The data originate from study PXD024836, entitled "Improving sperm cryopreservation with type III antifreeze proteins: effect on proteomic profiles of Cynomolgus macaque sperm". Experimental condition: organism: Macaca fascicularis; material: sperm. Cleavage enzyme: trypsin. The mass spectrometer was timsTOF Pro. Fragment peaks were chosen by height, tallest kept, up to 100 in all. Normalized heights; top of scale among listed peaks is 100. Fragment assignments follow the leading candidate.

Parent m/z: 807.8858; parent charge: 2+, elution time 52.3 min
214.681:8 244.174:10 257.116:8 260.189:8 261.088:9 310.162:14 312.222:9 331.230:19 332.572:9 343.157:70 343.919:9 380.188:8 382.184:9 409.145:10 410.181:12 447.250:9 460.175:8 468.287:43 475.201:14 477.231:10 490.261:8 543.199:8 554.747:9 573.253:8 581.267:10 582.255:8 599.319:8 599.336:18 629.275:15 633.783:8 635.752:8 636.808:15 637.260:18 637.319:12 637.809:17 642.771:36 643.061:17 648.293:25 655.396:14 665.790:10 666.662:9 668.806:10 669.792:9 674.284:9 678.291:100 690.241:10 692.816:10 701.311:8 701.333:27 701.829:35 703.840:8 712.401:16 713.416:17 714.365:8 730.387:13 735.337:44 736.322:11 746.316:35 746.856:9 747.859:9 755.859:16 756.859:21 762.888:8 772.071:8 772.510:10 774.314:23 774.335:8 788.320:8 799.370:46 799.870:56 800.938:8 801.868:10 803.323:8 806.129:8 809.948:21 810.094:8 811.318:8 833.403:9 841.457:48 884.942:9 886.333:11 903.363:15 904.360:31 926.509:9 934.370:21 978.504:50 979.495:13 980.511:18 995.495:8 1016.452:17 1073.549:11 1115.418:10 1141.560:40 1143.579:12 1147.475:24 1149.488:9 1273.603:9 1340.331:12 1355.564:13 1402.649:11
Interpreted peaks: {"260.189": "y2", "331.230": "y3", "468.287": "y4", "599.336": "y5", "712.401": "y6", "841.457": "y7", "978.504": "y8", "1141.560": "y9", "636.808": "y10 2+", "701.333": "y11 2+", "343.157": "b3", "637.260": "b5", "774.314": "b6", "903.363": "b7", "1016.452": "b8", "1147.475": "b9", "642.771": "b10 2+", "1355.564": "b11", "678.291": "b11 2+", "692.816": "y11-NH3 2+", "886.333": "b7-NH3", "746.316": "a6", "799.370": "p-NH3 2+", "380.188": "internal-HEI", "382.184": "internal-IMH", "701.829": "y11 2+ M+1", "799.870": "p-NH3 2+ M+1"}
Match: NVEMYHEIMHALK (confidence 99%)
Theoretical neutral mass: 1613.7694 Da | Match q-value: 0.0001 | Specificity: one end was not made by the enzyme | Residues the ladder does not order: N1-V2, L12-K13